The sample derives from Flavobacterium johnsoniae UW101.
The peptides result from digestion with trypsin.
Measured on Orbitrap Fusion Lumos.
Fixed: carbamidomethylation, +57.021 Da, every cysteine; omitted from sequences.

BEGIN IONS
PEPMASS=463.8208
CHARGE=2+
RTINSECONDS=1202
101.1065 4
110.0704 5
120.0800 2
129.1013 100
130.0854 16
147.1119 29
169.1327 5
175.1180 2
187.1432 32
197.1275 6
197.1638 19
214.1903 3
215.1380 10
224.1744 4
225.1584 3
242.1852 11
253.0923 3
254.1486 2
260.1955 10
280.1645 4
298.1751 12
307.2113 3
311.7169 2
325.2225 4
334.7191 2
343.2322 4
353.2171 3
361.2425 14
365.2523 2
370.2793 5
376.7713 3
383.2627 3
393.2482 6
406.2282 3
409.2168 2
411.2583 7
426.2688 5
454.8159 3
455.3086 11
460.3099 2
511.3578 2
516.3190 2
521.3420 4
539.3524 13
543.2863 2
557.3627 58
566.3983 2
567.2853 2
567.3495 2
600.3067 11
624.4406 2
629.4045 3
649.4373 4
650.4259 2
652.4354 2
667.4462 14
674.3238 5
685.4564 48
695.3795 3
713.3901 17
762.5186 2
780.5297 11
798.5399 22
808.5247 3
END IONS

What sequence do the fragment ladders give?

The precursor sits at m/z 463.8208 with charge 2+, so the neutral mass is 925.627 Da.

We read the y series from the C-terminus, starting from water plus a proton (19.018):
y1 147.1119: +128.0941 = K
y2 260.1955: +113.0836 = L/I
y3 361.2425: +101.0470 = T
y4 460.3099: +99.0674 = V
y5 557.3627: +97.0528 = P
y6 685.4564: +128.0937 = K
y7 798.5399: +113.0835 = L/I
The last y ion falls 128.09 short of MH+, which corresponds to K

b ladder (N-terminus first), start = proton (1.007):
b2 242.1852: +241.1779 = perhaps K + L/I (order unknown)
b3 370.2793: +128.0941 = K
b5 566.3983: +196.1190 = perhaps P + V (order unknown)
b6 667.4462: +101.0479 = T
b7 780.5297: +113.0835 = L/I
Subtracting water and the last b ion from MH+: 128.09 = K

The assignment is KIKPVTLK, and calculation gives its mass as 925.632 Da. The ladders do not distinguish L from I.

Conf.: 0.99
Fragment matches:
147.11 y1
260.20 y2
361.24 y3
460.31 y4
557.36 y5
685.46 y6
343.23 y6++
798.54 y7
242.19 b2
370.28 b3
566.40 b5
667.45 b6
780.53 b7
129.10 y1-H2O
130.09 y1-NH3
539.35 y5-H2O
334.72 y6-NH3++
224.17 b2-H2O
225.16 b2-NH3
649.44 b6-H2O
650.43 b6-NH3
325.22 b6-H2O++
762.52 b7-H2O
101.11 a1
214.19 a2
454.82 prec-H2O++
455.31 prec-NH3++
169.13 int(PV-CO)
197.13 int(PV)
280.16 int(PVT-H2O)
298.18 int(PVT)
411.26 int(PVTL)
426.27 int(KPVT)
Probable co-eluting peptide: TLLGHTSAK [z=2] - b2 215.14, y4 406.23, y5 543.29, y6 600.31, y7 713.39